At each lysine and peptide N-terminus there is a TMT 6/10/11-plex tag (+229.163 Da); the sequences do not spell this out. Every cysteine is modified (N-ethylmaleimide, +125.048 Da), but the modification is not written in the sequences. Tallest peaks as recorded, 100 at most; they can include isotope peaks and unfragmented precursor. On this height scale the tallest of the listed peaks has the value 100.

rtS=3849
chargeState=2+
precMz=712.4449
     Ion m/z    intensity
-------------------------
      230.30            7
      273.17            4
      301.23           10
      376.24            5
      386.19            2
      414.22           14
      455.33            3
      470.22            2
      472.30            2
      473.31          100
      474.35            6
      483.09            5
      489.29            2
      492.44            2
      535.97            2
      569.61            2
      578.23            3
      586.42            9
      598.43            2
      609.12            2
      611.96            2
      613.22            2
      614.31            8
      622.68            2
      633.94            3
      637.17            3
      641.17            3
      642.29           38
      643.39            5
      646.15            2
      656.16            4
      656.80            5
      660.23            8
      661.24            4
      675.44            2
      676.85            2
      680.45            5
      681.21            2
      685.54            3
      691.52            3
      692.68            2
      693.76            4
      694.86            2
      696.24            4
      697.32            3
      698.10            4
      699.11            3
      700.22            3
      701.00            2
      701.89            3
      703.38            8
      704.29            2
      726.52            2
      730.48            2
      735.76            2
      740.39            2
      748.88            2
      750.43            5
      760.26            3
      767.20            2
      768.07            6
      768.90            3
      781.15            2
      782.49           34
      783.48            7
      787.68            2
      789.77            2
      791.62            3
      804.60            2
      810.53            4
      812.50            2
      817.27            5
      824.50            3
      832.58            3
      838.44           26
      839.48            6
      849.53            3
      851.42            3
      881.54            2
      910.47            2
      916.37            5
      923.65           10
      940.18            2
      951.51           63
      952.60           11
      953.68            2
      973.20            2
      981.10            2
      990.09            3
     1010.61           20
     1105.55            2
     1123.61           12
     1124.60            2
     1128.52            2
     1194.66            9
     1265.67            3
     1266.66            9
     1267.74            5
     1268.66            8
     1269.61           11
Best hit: ALCPVIPK 99%
Modified residues: only the fixed ones | Elemental formula: C61[13C]8H116N12[15N]2O15S | Theoretical neutral mass: 1422.8674 Da | Precursor mass error: +5.5 ppm | Matched intensity: 60% | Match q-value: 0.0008 | Source protein: Polyribonucleotide nucleotidyltransferase 1, mitochondrial (Pnpt1, Q8K1R3) | Protein positions: 457-464 | Protein's organism: Mus musculus | Observed mass: 1422.875 Da | Residues the ladder does not order: none
Assigned peaks: 473.31 (y2), 951.51 (b6), 642.29 (b3), 782.49 (y5), 838.44 (b5), 1010.61 (y6), 414.22 (b2), 1123.61 (y7), 952.60 (b6 iso1), 301.23 (b1), 586.42 (y3), 703.38 (precursor-H2O++), 614.31 (a3), 783.48 (y5 iso1), 839.48 (b5 iso1), 474.35 (y2 iso1), 643.39 (b3 iso1), 376.24 (y1), 273.17 (a1), 455.33 (y2-H2O), 685.54 (y4), 1124.60 (y7 iso1)

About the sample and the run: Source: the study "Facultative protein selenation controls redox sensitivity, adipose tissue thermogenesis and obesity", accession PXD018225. The sample material stems from Mus musculus. Proteins were digested with trypsin. Data were collected with CID fragmentation on LTQ Orbitrap Velos. Fragment masses are of low resolution, good to about 0.5 m/z.